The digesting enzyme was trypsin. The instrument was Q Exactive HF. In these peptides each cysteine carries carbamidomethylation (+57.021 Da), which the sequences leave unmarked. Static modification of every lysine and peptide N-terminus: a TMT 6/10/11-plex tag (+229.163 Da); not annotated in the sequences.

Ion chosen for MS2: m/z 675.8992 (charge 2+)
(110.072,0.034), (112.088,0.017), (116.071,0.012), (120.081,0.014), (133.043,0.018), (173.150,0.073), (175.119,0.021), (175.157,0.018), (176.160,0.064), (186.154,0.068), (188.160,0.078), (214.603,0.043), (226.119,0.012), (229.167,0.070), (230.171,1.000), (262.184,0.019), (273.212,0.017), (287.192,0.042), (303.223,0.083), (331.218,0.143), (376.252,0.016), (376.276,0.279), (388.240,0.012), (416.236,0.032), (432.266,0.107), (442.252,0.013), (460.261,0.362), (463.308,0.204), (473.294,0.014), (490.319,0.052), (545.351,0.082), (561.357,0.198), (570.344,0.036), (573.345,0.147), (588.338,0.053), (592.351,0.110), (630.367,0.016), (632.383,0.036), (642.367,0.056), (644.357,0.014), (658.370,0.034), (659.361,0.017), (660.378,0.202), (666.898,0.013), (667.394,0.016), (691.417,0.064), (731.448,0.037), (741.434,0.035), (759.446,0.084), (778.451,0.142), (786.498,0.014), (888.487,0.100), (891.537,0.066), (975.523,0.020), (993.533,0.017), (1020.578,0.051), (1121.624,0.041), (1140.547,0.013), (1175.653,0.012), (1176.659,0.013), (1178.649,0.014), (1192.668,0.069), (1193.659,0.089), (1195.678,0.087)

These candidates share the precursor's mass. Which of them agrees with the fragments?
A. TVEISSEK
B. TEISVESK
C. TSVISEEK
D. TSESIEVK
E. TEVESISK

Choice B (TEISVESK). Tally of matched b and y ions: 6 for A, 14 for B, 4 for C, 4 for D and 8 for E.

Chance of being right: 0.99
Fragment assignments: 376.276 [y1], 463.308 [y2], 592.351 [y3], 691.417 [y4], 778.451 [y5], 891.537 [y6], 1020.578 [y7], 331.218 [b1], 460.261 [b2], 573.345 [b3], 660.378 [b4], 759.446 [b5], 888.487 [b6], 975.523 [b7], 442.252 [b2-H2O], 642.367 [b4-H2O], 741.434 [b5-H2O], 303.223 [a1], 432.266 [a2], 545.351 [a3], 632.383 [a4], 731.448 [a5], 666.898 [p-H2O++], 230.171 [cleaved tag], 667.394 [p-H2O++ 13C]